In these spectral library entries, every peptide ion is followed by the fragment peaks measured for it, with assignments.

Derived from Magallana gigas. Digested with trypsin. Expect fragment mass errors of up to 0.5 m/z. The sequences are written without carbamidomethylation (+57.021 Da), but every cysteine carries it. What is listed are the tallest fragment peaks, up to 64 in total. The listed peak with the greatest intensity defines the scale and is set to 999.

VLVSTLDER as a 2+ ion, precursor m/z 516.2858
185.14 → 171 a2
213.12 → 371 b2
248.17 → 123
267.24 → 57
304.19 → 94 y2
312.27 → 167 b3
331.22 → 83
361.29 → 306
362.34 → 51
369.30 → 57
392.42 → 52
399.30 → 62 b4
410.39 → 162 y7²⁺
419.09 → 155 y3
422.46 → 59
429.00 → 42
429.96 → 46
431.40 → 719
437.40 → 46
459.41 → 84
460.34 → 309
461.41 → 76
482.27 → 65 b5-H2O
488.03 → 43
494.45 → 45
498.17 → 393
498.80 → 175
499.41 → 77
500.33 → 71 b5
504.18 → 113
505.22 → 54
507.02 → 513 precursor-H2O²⁺
507.78 → 397
532.22 → 155 y4
555.18 → 64
558.34 → 65
572.30 → 120
573.32 → 160
613.41 → 92 b6
614.31 → 45 b6 isotope
633.31 → 140 y5
634.28 → 48 y5 isotope
643.37 → 49
651.55 → 54
654.34 → 56
660.36 → 43
671.30 → 239
672.32 → 75
684.38 → 52
701.45 → 213
702.40 → 68
720.34 → 539 y6
721.30 → 130 y6 isotope
728.39 → 65 b7
770.39 → 47
773.47 → 63
784.35 → 153
819.40 → 999 y7
820.39 → 265 y7 isotope
861.49 → 116
867.42 → 52
885.45 → 74
918.49 → 171
919.46 → 82
Chance of being right: 0.90

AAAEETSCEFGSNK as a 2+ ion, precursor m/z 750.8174
330.25 → 65
343.22 → 70 b4
348.22 → 68 y3
405.22 → 223 y4
472.18 → 70 b5
537.20 → 71
552.23 → 218 y5
553.24 → 61 y5 isotope
555.21 → 106 b6-H2O
573.17 → 135 b6
623.85 → 131
635.33 → 71
642.06 → 80
643.11 → 55
644.32 → 122 y11²⁺
658.22 → 59
660.33 → 82 b7
670.83 → 190 y12-H2O²⁺
679.88 → 371 y12²⁺
681.30 → 163 y6
686.23 → 80
689.70 → 66
690.61 → 66
706.37 → 61
715.76 → 376 y13²⁺
716.92 → 66
718.01 → 65
718.88 → 58
720.91 → 57
724.41 → 104
726.63 → 57
727.56 → 60
728.25 → 77
729.45 → 116
731.44 → 64
732.50 → 483
733.30 → 484
734.13 → 176
736.23 → 61
737.26 → 92
738.49 → 230
739.44 → 71
741.64 → 999 precursor-H2O²⁺
742.30 → 296
789.90 → 58
790.72 → 69
814.25 → 72
820.35 → 69 b8
841.32 → 262 y7
842.32 → 69 y7 isotope
900.44 → 92
928.34 → 437 y8
929.34 → 144 y8 isotope
949.25 → 164 b9
1015.29 → 56
1029.34 → 420 y9
1030.33 → 155 y9 isotope
1078.28 → 63 b10-H2O
1096.28 → 228 b10
1097.37 → 104 b10 isotope
1153.42 → 58 b11
1158.41 → 225 y10
1159.44 → 114 y10 isotope
1167.39 → 55
Chance of being right: 0.99